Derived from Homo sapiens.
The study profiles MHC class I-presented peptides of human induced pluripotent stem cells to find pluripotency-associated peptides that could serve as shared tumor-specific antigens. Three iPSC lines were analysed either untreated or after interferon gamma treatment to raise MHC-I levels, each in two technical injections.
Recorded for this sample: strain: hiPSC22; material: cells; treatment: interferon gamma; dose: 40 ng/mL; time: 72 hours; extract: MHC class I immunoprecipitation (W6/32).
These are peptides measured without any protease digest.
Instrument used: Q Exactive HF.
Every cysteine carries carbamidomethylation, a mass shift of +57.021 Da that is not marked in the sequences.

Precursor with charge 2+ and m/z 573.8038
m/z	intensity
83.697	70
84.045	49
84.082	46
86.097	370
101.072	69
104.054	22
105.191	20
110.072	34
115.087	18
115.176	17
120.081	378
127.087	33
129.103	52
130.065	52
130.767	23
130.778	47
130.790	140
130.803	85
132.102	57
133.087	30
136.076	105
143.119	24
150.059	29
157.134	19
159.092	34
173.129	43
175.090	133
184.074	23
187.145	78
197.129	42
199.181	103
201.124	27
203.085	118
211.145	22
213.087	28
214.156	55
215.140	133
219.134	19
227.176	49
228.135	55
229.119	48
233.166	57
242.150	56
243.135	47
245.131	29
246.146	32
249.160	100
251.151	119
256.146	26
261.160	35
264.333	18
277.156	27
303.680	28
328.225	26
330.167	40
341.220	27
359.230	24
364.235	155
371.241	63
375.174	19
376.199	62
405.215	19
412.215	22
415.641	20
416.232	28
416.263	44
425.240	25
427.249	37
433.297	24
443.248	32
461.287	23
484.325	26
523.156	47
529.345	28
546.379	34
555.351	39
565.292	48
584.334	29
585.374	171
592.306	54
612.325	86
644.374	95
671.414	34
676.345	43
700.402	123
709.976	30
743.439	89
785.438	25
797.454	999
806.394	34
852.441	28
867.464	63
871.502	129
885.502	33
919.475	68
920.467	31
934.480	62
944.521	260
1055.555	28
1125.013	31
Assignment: AMFPDTIPRV (confidence 0.95)
Modified residues: none
Molecular formula: C52H83N13O14S
Calculated mass: 1145.5903 Da
Mass error: +2.4 ppm
Share of listed intensity explained: 40%
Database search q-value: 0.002
From protein: Ephrin type-A receptor 6 (EPHA6, Q9UF33)
Species: Homo sapiens
Order not fixed by the main ion series: A1-M2, P8-V10
Explained peaks:
- 371.241: y3 +PRV
- 484.325: y4 +I
- 585.374: y5 +T
- 700.402: y6 +D
- 797.454: y7 +P
- 944.521: y8 +F
- 203.085: b2 +AM
- 175.090: a2
- 565.292: p-NH3++
- 330.167: DTI internal
- 86.097: imm. L/I
- 104.054: imm. M
- 120.081: imm. F